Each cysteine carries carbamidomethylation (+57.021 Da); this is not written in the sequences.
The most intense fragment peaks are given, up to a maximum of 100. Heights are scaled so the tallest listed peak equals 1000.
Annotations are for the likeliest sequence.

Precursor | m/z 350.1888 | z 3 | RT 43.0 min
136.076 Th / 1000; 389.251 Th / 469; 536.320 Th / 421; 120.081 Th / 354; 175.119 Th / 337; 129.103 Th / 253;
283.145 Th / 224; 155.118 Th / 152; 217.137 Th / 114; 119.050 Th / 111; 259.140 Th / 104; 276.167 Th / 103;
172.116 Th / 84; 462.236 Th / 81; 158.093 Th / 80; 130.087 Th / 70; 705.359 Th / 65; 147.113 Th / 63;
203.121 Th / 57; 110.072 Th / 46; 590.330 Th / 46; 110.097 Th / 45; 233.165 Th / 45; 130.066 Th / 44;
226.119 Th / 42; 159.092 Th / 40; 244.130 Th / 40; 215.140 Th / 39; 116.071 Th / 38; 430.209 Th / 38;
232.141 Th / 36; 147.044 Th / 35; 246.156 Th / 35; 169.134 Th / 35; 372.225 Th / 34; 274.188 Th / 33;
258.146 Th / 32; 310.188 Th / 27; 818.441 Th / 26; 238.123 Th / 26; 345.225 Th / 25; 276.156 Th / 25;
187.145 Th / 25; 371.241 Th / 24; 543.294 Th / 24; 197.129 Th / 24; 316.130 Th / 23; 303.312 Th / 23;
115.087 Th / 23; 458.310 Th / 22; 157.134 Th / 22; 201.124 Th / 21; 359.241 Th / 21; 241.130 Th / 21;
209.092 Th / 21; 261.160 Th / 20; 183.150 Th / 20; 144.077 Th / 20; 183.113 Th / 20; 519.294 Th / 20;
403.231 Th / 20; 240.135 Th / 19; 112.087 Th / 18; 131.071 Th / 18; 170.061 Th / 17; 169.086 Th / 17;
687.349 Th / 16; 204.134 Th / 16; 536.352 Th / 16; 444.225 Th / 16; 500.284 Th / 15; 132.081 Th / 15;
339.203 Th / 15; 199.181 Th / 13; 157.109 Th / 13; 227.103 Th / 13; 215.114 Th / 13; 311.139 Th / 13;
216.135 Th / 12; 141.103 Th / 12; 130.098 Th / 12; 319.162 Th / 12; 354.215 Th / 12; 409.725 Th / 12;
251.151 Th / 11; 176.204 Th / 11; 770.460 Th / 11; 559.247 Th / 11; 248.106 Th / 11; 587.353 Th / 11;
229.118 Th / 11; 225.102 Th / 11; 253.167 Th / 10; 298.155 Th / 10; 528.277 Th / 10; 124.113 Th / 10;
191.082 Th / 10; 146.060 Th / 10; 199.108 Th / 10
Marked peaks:
147.113 y1
276.156 y2
462.236 y3
590.330 y4
705.359 y5
818.441 y6
409.725 y6(2+)
129.103 y1-18
130.087 y1-17
258.146 y2-18
444.225 y3-18
687.349 y5-18
203.121 a2
159.092 imm. W
Peptide candidates: {"VMLDKWEK": "90%"}
Elemental formula: C48H77N11O13S
Calculated mass: 1047.5423 Da
Precursor neutral mass: 1047.545 Da
Stretches of unproven order: V1-M2

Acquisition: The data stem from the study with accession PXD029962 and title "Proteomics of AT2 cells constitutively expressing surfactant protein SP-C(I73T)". Sample: Mus musculus. Proteins were digested with trypsin. Data were collected with HCD fragmentation on Q Exactive HF.